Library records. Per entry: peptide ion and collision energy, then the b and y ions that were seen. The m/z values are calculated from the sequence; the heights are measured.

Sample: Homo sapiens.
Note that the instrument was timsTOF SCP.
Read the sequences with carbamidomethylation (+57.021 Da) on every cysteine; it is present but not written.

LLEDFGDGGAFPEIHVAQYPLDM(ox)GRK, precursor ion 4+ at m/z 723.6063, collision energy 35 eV
356.218 , 42 <b3>
360.235 , 46 <y3>
416.721 , 77 <y7^2>
471.245 , 49 <b4>
498.253 , 40 <y8^2>
507.271 , 13 <y4>
562.282 , 42 <y9^2>
618.313 , 30 <b5>
622.298 , 49 <y5>
647.335 , 100 <y11^2>
715.864 , 84 <y12^2>
790.362 , 38 <b7>
832.435 , 60 <y7>
885.454 , 56 <y15^2>
904.405 , 70 <b9>
958.988 , 45 <y16^2>
975.442 , 45 <b10>
994.507 , 53 <y17^2>
995.498 , 30 <y8>
1122.510 , 43 <b11>
1137.552 , 38 <y21^2>

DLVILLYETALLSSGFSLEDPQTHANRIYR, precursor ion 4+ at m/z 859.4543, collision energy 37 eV
229.118 , 50 <b2>
328.187 , 100 <b3>
338.182 , 54 <y2>
396.727 , 78 <y6^2>
441.271 , 55 <b4>
554.355 , 65 <b5>
628.336 , 65 <y10^2>
667.439 , 37 <b6>
806.913 , 46 <y13^2>
850.429 , 45 <y14^2>
995.990 , 40 <y17^2>
1039.506 , 64 <y18^2>
1096.048 , 36 <y19^2>
1238.633 , 74 <y22^2>

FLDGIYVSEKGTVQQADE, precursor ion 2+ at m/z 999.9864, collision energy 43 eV
376.187 , 100 <b3>
433.208 , 79 <b4>
590.242 , 66 <y5>
689.310 , 39 <y6>
790.358 , 98 <y7>
808.424 , 21 <b7>
1191.549 , 30 <y11>

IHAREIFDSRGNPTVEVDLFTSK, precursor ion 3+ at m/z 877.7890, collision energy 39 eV
234.145 , 34 <y2>
298.176 , 81 <y5^2>
335.193 , 29 <y3>
478.288 , 50 <b4>
482.261 , 26 <y4>
595.345 , 64 <y5>
613.325 , 43 <b10^2>
698.858 , 39 <b12^2>
710.372 , 25 <y6>
781.912 , 57 <y14^2>
809.440 , 32 <y7>
825.428 , 59 <y15^2>
867.484 , 57 <b7>
911.963 , 63 <b16^2>
938.483 , 40 <y8>
982.510 , 46 <b8>
1019.011 , 100 <b18^2>
1149.087 , 35 <b20^2>
1199.611 , 45 <b21^2>
1235.652 , 35 <y11>
1243.127 , 38 <b22^2>
1282.665 , 37 <b11>

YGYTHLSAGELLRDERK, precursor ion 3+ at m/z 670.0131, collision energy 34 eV
221.092 , 86 <b2>
352.196 , 84 <y5^2>
384.155 , 96 <b3>
432.257 , 59 <y3>
485.203 , 51 <b4>
547.283 , 16 <y4>
558.312 , 95 <y9^2>
593.831 , 62 <y10^2>
622.262 , 18 <b5>
637.347 , 81 <y11^2>
653.327 , 43 <b12^2>
693.889 , 100 <y12^2>
735.346 , 77 <b6>
762.418 , 65 <y13^2>
788.891 , 62 <b14^2>
853.413 , 65 <b15^2>
894.474 , 40 <y15^2>
922.984 , 50 <y16^2>
931.463 , 31 <b16^2>
1079.479 , 46 <b10>

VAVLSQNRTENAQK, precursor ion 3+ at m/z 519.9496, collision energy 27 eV
270.181 , 24 <b3>
275.171 , 12 <y2>
295.151 , 1 <y5^2>
346.208 , 15 <y3>
383.265 , 12 <b4>
423.725 , 7 <y7^2>
460.251 , 9 <y4>
480.746 , 11 <y8^2>
544.776 , 32 <y9^2>
588.292 , 54 <y10^2>
589.294 , 26 <y5>
644.834 , 74 <y11^2>
690.342 , 1 <y6>
694.368 , 100 <y12^2>
729.887 , 56 <y13^2>
846.443 , 8 <y7>
960.486 , 5 <y8>
1088.544 , 6 <y9>
1175.576 , 5 <y10>
1288.660 , 3 <y11>

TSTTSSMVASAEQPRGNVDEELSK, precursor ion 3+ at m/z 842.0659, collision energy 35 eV
290.135 , 33 <b3>
347.229 , 39 <y3>
391.182 , 35 <b4>
478.214 , 54 <b5>
565.246 , 39 <b6>
605.314 , 54 <y5>
622.318 , 71 <y11^2>
686.347 , 52 <y12^2>
696.287 , 82 <b7>
750.868 , 50 <y13^2>
786.387 , 74 <y14^2>
795.355 , 23 <b8>
796.373 , 30 <b16^2>
829.903 , 77 <y15^2>
853.394 , 13 <b17^2>
865.421 , 100 <y16^2>
866.392 , 43 <b9>
914.955 , 64 <y17^2>
980.476 , 45 <y18^2>
1023.992 , 48 <y19^2>
1024.462 , 35 <b11>
1067.508 , 16 <y20^2>
1118.031 , 46 <y21^2>
1153.504 , 30 <b12>

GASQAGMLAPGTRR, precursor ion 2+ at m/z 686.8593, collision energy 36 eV
344.156 , 76 <b4>
415.194 , 45 <b5>
586.342 , 74 <y5>
603.255 , 100 <b7>
657.379 , 73 <y6>
716.340 , 10 <b8>
770.463 , 54 <y7>
958.525 , 12 <y9>
1029.562 , 46 <y10>

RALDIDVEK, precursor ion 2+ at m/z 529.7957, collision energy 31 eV
276.155 , 57 <y2>
341.230 , 45 <b3>
375.224 , 48 <y3>
456.257 , 80 <b4>
490.251 , 26 <y4>
569.341 , 26 <b5>
603.335 , 30 <y5>
684.367 , 100 <b6>
783.436 , 62 <b7>
912.479 , 31 <b8>